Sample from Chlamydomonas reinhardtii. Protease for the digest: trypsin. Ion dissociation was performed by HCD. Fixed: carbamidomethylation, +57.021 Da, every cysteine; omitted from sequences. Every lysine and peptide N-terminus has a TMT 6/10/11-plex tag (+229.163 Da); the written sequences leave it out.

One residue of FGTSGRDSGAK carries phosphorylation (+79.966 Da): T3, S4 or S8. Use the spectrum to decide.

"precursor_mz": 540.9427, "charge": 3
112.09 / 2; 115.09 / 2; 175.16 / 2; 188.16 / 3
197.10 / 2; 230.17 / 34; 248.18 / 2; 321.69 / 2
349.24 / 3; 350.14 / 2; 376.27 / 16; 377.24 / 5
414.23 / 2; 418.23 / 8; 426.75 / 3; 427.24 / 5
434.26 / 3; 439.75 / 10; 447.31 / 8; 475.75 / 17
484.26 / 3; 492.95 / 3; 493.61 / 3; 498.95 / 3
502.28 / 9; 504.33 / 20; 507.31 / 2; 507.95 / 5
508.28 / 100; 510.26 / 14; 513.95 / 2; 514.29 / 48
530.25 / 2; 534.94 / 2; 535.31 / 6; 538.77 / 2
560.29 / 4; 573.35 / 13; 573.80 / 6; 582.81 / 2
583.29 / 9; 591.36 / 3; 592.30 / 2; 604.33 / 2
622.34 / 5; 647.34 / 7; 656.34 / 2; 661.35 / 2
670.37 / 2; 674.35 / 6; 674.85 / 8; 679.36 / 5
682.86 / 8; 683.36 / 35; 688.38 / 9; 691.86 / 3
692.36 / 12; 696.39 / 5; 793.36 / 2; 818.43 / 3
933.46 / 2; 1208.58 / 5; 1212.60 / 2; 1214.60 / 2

S8 is the site: FGTSGRDS(ph)GAK. Compatible with b6++ at 418.23, b7++ at 475.75 and b4+ at 622.34: S8. Not compatible: S4. Take b6++ at 418.23, b7++ at 475.75 and b3+ at 535.31: this evidence fits S8 and not T3.

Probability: 0.99
Peaks accounted for:
112.09,imm(R-NH3)
230.17,cleaved tag
349.24,a1+
376.27,y1+
377.24,b1+
418.23,b6++
434.26,b2+
447.31,y2+
475.75,b7++
504.33,y3+
507.31,a3+
508.28,p-H3PO4+++
510.26,b8-H3PO4++
534.94,p-H2O+++
535.31,b3+
538.77,b9-H3PO4++
573.35,y4-H3PO4+
573.80,y10-H3PO4++
604.33,b4-H2O+
622.34,b4+
661.35,b5-H2O+
679.36,b5+
688.38,y5-H3PO4+
818.43,b6-NH3+
933.46,b7-NH3+